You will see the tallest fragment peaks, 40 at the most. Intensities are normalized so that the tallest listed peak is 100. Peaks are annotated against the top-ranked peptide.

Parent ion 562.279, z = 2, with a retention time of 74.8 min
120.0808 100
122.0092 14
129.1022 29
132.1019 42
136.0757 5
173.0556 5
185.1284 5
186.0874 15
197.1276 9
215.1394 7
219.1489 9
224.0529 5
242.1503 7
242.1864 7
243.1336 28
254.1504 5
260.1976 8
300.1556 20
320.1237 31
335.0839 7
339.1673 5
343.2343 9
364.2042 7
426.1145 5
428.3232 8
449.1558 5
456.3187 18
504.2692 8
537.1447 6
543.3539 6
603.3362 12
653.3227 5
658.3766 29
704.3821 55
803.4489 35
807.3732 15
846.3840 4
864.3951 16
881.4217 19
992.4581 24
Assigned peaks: 132.1019 is y1 | 658.3766 is b6 | 243.1336 is y2-NH3 | 992.4581 is b9 | 300.1556 is y3-NH3 | 456.3187 is b4 | 864.3951 is b8 | 807.3732 is b7 | 343.2343 is b3 | 428.3232 is a4 | 335.0839 is C[Methylthio]GQ internal | 242.1503 is y2-H2O | 242.1864 is b2 | 543.3539 is b5 | 449.1558 is y4-NH3 | 846.3840 is b8-H2O
Interpretation: KITISDC[Methylthio]GQL
Probability: 0.99
Measured neutral mass: 1122.543 Da

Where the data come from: This one is from Rattus norvegicus. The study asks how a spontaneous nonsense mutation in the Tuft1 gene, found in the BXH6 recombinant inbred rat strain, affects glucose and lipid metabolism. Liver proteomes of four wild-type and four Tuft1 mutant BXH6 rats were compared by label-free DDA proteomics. Sample conditions: strain: BXH6 recombinant inbred; material: liver; genotype: wild type. Proteins were cut into peptides with trypsin. Measured on Orbitrap Exploris 480 (HCD).